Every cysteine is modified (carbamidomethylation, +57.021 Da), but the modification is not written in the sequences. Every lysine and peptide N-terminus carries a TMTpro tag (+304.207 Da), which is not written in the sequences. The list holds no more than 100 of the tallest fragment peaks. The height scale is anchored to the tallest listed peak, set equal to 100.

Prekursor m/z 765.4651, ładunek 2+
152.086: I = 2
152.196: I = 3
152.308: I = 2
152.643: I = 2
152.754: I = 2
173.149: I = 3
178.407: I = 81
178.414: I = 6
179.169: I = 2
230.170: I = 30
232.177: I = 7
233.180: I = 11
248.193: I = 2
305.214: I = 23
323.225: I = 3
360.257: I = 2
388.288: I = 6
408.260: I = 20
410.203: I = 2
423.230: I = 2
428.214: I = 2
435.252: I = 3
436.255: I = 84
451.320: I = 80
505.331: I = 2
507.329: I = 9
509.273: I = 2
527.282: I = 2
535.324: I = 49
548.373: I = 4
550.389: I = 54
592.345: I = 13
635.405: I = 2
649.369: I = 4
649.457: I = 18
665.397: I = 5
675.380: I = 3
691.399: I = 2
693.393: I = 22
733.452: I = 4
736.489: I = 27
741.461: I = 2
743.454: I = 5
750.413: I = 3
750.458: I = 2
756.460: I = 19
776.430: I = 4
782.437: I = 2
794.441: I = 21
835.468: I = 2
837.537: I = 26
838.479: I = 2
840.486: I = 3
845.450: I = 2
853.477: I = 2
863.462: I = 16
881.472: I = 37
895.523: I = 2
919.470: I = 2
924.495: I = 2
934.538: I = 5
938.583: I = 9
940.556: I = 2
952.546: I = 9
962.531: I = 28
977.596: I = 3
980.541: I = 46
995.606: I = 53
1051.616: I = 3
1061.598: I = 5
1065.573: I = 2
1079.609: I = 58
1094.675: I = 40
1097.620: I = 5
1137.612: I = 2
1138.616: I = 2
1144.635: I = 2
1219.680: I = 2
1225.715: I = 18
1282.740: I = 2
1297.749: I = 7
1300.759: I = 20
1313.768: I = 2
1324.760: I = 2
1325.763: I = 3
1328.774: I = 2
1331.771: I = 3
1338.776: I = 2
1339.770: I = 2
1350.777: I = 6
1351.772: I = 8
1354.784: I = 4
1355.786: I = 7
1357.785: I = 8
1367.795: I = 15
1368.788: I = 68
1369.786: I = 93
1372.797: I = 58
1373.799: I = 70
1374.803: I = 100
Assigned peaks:
* 451.320 = y1
* 550.389 = y2
* 649.457 = y3
* 736.489 = y4
* 837.537 = y5
* 938.583 = y6
* 995.606 = y7
* 1094.675 = y8
* 436.255 = b1
* 535.324 = b2
* 592.345 = b3
* 693.393 = b4
* 794.441 = b5
* 881.472 = b6
* 980.541 = b7
* 1079.609 = b8
* 977.596 = y7-H2O
* 675.380 = b4-H2O
* 776.430 = b5-H2O
* 863.462 = b6-H2O
* 962.531 = b7-H2O
* 1061.598 = b8-H2O
* 408.260 = a1
* 507.329 = a2
* 665.397 = a4
* 853.477 = a6
* 952.546 = a7
* 1051.616 = a8
* 756.460 = precursor-H2O++
* 305.214 = whole tag
Rank 1: MVGTTSVVK
Reliability: almost certain, 99%
Precursor error: +0.8 ppm; Bonds covered: 8 of 8; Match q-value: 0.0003; Protein match: Transcriptional regulator QRICH1 (QRICH1, Q2TAL8); Observed mass: 1528.916 Da

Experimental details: The origin of the sample is Homo sapiens. Sample details: strain: HCT116; material: cell lysate; extract: soluble fraction after 48-58 °C heat gradient; multiplexed treatments: water control, O-acetyl-ADP-ribose, ADP-ribose, nicotinamide, NAD, AMP (1 mM each). The peptides result from digestion with trypsin. Run on Orbitrap Fusion Lumos, fragmented with HCD.